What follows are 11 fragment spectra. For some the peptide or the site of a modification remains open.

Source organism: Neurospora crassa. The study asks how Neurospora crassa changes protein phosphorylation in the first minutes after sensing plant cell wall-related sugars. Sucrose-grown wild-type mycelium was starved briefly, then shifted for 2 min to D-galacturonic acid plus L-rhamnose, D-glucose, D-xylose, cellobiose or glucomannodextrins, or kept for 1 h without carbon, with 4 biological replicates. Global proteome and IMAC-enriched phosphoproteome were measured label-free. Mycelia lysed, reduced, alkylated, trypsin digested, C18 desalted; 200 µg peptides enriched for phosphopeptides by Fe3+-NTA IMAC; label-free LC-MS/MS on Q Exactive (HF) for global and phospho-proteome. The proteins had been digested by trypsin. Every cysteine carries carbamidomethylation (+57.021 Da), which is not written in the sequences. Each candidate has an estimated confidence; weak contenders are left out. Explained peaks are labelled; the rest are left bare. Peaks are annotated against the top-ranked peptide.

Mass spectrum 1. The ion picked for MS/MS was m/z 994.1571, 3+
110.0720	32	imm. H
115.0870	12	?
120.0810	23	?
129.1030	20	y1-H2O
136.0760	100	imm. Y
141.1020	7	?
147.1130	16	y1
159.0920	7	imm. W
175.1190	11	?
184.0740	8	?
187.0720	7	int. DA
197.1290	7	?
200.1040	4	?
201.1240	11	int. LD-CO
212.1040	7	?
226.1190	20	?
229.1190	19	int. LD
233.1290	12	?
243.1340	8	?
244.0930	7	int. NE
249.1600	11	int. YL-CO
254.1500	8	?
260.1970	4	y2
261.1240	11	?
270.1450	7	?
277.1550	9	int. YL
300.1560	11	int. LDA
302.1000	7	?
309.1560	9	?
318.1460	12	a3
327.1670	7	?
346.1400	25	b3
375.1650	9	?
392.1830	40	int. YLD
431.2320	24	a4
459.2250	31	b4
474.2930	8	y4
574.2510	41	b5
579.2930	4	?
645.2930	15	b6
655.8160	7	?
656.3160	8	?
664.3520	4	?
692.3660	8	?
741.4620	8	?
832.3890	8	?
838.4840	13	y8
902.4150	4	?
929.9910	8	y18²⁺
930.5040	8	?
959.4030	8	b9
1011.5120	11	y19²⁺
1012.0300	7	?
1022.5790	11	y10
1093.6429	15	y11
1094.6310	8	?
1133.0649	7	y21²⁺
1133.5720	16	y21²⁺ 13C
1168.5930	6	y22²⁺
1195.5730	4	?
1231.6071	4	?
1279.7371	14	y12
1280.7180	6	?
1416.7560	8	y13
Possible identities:
#1 [Gln->pyro-Glu]-QAYLDAANEYGNTGLHWAALGGHLDVIK | 0.99

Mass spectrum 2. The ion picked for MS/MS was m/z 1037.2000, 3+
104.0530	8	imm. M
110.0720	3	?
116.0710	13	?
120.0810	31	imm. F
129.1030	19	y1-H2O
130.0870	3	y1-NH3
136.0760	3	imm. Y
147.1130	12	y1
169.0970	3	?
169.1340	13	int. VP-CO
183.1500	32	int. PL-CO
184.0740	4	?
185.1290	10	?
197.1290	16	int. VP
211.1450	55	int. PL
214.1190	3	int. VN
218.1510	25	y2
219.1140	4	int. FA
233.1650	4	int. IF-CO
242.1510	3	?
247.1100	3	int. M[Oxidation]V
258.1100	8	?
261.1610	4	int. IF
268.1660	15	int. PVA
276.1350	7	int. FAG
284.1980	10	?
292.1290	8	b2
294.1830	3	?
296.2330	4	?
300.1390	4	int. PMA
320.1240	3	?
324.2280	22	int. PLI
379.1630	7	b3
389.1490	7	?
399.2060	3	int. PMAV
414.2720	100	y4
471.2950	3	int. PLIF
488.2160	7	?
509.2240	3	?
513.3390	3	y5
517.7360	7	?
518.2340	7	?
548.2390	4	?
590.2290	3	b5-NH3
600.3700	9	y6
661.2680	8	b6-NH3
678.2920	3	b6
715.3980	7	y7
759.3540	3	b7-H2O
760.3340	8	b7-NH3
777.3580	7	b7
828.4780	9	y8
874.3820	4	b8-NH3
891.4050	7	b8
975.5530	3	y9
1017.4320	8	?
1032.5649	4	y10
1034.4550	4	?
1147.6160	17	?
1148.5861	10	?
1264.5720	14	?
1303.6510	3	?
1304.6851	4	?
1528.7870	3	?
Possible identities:
#1 QYSPMAVNEM[Oxidation]VPLIFAGVNGFLDSVPVAK | 0.99

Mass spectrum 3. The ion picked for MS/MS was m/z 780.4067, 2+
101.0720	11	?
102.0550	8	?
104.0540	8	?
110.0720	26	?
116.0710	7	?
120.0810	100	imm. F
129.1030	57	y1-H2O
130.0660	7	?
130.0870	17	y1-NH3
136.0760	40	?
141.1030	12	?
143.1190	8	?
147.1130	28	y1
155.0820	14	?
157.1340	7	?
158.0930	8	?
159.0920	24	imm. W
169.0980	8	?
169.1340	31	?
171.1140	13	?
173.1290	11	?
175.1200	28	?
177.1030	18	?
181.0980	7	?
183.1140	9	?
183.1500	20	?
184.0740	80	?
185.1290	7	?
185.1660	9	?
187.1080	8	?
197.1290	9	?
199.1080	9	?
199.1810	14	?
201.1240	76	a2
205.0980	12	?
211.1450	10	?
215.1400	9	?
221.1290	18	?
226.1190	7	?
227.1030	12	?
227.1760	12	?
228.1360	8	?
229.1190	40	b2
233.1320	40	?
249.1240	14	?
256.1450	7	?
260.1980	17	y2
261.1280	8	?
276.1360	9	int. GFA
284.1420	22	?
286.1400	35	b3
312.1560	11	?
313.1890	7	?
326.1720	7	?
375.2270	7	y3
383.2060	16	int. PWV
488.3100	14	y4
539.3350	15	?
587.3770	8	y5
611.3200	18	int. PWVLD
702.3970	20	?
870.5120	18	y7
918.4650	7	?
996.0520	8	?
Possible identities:
#1 DLGFADAPWVLDLK | 0.99

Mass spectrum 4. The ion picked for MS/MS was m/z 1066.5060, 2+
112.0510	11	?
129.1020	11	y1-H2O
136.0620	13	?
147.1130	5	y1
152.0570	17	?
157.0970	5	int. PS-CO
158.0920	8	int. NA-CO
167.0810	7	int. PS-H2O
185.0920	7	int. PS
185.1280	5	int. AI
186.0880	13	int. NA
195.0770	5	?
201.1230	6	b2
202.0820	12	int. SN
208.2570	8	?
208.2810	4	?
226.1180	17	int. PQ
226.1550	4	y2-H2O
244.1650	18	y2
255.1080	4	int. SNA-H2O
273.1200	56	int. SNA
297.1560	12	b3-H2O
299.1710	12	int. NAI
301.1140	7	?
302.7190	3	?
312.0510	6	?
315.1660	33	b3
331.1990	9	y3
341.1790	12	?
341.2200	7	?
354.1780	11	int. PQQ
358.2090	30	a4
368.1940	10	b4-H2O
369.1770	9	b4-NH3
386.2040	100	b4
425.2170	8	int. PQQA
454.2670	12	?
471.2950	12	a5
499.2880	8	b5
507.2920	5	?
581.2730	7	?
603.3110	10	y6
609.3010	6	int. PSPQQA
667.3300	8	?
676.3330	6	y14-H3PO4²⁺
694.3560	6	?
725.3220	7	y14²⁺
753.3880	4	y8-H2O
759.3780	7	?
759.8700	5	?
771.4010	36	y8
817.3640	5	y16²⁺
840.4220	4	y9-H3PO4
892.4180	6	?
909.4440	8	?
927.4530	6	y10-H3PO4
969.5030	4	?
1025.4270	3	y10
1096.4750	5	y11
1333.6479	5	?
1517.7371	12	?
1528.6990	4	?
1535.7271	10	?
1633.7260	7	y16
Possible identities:
#1 ISNAIPSPQQASS[Phospho]PAGSQSPK | 0.95

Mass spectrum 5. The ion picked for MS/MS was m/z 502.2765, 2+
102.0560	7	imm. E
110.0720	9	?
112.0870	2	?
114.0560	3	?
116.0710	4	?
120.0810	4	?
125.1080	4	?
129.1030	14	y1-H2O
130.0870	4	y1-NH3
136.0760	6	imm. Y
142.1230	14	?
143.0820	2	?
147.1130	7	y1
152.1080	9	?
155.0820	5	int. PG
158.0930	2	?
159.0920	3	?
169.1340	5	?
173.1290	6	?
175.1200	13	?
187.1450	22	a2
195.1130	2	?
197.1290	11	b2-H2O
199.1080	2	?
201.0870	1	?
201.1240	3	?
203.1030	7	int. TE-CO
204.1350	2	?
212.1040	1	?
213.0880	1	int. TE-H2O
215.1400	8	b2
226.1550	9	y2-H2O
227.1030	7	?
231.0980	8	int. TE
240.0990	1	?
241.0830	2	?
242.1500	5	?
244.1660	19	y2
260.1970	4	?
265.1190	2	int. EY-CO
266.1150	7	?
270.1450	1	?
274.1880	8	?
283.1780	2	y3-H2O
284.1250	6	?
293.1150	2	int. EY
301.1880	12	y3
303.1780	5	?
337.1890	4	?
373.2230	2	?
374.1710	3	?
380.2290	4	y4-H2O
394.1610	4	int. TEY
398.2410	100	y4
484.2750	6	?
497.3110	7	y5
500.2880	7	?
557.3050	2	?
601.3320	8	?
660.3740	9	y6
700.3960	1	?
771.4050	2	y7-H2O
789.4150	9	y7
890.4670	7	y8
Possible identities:
#1 LTEYVPGPK | 0.99

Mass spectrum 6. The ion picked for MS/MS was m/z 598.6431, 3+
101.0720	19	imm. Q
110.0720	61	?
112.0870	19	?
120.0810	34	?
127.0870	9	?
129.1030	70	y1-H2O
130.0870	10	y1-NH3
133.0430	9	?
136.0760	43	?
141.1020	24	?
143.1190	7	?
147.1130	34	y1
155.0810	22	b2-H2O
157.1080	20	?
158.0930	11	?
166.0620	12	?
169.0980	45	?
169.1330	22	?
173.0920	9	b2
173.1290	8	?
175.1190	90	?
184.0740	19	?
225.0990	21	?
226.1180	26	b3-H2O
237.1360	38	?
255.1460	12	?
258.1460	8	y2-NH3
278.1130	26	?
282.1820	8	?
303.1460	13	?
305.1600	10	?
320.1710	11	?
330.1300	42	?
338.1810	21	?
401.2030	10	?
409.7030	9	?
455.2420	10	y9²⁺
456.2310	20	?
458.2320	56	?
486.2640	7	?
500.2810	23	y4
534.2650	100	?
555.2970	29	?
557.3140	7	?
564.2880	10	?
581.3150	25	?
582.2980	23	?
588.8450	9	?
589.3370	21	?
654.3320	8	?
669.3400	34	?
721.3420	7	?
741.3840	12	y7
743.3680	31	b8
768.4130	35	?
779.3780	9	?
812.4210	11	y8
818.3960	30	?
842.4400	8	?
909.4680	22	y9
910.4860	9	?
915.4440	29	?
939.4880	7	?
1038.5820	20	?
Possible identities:
#1 ATAASLNNAAPAGPSPQQK | 0.90

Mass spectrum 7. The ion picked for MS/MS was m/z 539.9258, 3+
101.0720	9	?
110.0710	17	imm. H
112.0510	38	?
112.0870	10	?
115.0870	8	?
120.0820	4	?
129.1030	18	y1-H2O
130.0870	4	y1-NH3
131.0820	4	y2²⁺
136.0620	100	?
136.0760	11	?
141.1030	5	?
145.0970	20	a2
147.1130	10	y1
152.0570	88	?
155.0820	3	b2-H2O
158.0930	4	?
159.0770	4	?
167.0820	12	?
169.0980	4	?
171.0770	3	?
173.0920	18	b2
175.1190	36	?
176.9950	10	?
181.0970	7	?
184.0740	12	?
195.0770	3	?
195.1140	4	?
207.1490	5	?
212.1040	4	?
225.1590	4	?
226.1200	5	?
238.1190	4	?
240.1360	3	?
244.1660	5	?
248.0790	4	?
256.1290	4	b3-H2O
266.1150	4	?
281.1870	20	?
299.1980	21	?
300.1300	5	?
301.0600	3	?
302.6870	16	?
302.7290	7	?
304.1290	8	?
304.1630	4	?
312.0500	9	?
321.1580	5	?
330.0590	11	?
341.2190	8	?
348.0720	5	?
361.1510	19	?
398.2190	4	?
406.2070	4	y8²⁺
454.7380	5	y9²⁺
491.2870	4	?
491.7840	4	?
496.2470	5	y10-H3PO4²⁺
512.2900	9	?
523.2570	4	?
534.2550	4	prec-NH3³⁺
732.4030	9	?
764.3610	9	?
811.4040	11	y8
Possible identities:
#1 TATALAT[Phospho]PPATSHGNK | 0.85

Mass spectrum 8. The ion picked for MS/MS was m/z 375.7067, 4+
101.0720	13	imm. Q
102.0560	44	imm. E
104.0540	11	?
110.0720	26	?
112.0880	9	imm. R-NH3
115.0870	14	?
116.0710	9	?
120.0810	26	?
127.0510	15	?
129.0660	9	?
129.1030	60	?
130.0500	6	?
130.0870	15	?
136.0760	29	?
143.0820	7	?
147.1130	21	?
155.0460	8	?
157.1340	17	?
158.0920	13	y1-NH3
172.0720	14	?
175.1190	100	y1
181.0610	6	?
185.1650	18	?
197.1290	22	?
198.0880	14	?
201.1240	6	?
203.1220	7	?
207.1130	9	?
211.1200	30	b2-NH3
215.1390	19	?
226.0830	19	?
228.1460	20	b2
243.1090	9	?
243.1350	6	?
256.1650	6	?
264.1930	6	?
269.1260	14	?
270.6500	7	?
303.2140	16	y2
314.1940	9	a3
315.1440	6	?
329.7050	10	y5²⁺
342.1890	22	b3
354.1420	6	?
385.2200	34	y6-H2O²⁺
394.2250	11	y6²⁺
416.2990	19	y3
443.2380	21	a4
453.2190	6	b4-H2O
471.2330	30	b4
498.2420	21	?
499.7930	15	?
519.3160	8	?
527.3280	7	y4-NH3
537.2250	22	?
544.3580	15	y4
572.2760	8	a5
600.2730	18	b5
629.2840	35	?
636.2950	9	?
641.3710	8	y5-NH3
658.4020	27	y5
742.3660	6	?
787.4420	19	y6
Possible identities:
#1 ARNEEIENQLKR | 0.90

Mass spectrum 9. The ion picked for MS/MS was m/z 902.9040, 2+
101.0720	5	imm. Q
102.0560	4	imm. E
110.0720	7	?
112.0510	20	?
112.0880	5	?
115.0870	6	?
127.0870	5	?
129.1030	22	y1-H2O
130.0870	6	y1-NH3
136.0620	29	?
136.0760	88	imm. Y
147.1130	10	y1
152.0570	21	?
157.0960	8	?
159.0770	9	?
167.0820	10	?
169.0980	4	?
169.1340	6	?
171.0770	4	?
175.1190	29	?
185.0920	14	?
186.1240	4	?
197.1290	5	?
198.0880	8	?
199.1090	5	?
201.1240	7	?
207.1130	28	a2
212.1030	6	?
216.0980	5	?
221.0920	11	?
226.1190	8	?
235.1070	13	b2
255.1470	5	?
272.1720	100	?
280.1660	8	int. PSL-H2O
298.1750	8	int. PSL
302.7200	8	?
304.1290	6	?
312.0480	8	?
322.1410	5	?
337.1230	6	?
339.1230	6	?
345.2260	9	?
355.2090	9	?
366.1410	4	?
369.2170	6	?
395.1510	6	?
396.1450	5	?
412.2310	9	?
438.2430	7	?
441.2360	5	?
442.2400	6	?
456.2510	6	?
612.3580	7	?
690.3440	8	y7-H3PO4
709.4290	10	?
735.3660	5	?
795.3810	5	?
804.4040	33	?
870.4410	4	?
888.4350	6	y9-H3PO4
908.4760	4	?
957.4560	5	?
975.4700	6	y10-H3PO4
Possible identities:
#1 AYEPSLASPTSGS[Phospho]QTTK | 0.25
#2 AYEPSLASPTS[Phospho]GSQTTK | 0.20
#3 AYEPSLAS[Phospho]PTSGSQTTK | 0.20
#4 AYEPSLASPTSGSQT[Phospho]TK | 0.10
The fragments leave the site open.

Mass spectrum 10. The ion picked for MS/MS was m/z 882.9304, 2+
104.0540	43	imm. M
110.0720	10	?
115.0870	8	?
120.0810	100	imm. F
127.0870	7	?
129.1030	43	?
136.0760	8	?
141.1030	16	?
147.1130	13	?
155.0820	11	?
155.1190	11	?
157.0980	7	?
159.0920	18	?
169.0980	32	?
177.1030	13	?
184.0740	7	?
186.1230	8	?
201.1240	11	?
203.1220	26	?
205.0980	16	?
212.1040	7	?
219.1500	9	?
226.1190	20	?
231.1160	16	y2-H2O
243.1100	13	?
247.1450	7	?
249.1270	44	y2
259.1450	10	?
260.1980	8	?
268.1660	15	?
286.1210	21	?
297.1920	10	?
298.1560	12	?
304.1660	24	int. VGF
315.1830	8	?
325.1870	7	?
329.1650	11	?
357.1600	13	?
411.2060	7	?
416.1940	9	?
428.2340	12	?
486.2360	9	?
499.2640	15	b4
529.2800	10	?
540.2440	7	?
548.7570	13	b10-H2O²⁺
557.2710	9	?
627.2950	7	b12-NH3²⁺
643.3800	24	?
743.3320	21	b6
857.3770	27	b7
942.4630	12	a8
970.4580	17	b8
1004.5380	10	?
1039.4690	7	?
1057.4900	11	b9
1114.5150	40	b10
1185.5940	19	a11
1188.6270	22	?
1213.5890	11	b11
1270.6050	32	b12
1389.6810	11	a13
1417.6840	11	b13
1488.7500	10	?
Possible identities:
#1 NRLDEDNLSGVGFVMV | 0.99

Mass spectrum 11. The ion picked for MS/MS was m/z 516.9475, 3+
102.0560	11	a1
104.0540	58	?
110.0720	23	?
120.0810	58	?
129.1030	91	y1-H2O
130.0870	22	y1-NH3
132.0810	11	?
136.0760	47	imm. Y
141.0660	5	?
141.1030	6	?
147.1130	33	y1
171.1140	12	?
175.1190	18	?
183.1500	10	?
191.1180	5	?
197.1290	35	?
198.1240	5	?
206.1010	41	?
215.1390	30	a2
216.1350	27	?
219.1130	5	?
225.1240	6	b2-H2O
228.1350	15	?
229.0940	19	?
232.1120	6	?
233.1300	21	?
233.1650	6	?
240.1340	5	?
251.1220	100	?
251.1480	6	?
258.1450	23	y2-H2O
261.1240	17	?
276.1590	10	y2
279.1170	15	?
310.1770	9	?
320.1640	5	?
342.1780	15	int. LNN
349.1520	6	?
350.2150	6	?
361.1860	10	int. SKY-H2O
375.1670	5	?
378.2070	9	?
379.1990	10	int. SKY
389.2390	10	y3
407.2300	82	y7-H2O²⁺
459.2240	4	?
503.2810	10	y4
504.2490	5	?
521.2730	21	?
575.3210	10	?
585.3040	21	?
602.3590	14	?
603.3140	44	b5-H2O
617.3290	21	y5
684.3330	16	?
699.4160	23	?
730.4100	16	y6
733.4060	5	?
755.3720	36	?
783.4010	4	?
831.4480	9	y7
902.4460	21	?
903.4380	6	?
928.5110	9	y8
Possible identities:
#1 ELSKYPTLNNLEK | 0.99